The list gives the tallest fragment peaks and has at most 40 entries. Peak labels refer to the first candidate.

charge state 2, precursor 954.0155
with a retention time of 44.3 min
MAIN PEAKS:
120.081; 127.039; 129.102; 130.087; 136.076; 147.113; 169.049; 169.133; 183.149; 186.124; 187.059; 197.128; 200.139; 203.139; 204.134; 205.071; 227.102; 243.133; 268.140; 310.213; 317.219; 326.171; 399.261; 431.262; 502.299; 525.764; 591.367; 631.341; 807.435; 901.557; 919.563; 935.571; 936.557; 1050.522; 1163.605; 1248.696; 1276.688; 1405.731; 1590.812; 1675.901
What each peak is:
147.113 y1
204.134 y2
317.219 y3
431.262 y4
502.299 y5
631.341 y6
268.140 b2
591.367 b5
807.435 b7
1050.522 b9
525.764 b9++
1163.605 b10
1276.688 b11
1405.731 b12
1590.812 b14
129.102 y1-H2O
130.087 y1-NH3
186.124 y2-H2O
1248.696 a11
243.133 internal EL
First choice: [Gln->pyro-Glu]-QRLPITDNELIEANLGK [0.99]
Formula: C83H139N23O28
Calculated mass: 1906.0160 Da
Mass error: +0.2 ppm
Backbone bonds with an ion: 11 of 16
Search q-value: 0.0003
Observed mass: 1906.016 Da
Residues whose order the peaks leave open: Q1-R2, L3-I5, T6-D7, N8-E9

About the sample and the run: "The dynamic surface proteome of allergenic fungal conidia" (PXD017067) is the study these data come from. Conditions of this sample: organism: Alternaria alternata; material: resting conidia. Digestion of the proteins employed trypsin. The spectra were recorded on Q Exactive.